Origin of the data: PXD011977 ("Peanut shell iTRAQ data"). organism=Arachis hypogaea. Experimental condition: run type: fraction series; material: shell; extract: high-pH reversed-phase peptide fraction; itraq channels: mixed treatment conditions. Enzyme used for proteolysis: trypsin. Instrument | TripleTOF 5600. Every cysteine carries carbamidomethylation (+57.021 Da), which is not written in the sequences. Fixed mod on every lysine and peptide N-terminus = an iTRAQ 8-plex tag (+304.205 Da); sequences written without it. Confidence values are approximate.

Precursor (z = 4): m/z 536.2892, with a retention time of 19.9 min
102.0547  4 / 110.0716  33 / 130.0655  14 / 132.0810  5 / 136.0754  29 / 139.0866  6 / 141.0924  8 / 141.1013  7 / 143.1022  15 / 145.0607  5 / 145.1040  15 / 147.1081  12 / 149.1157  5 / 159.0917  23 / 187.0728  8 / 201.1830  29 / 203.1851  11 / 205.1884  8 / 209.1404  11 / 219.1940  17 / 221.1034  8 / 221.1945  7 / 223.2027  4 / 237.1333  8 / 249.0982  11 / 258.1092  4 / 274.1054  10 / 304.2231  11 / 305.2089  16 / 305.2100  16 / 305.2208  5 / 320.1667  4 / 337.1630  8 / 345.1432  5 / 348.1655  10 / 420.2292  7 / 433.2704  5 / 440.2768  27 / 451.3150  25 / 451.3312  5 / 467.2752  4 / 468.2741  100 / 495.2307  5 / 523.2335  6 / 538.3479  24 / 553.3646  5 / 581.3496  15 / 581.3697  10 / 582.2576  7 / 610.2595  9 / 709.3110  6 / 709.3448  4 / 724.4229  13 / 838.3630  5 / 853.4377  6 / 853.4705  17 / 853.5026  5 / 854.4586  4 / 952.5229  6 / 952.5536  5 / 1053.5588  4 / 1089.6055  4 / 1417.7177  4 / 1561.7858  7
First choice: YLSGEAQHVEWSK
Assignment confidence: 99%
PTMs: only the fixed ones | Formula: C83[13C]14H148N24[15N]2O28 | Explained intensity: 54% | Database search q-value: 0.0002 | Order taken from the database: S3-G4, A6-Q7
Fragment matches: 468.2741: b1, 110.0716: imm. H, 136.0754: imm. Y, 440.2768: a1, 451.3150: y1, 538.3479: y2, 159.0917: imm. W, 853.4705: y4, 305.2100: tag ion, 724.4229: y3, 209.1404: internal HV-28, 581.3697: b2, 337.1630: internal AQH, 187.0728: internal GE, 237.1333: internal HV, 1561.7858: y11, 553.3646: a2, 145.0607: internal SG, 952.5536: y5, 102.0547: imm. E, 1089.6055: y6, 854.4586: b5, 1053.5588: b7, 258.1092: internal GEA, 1417.7177: y9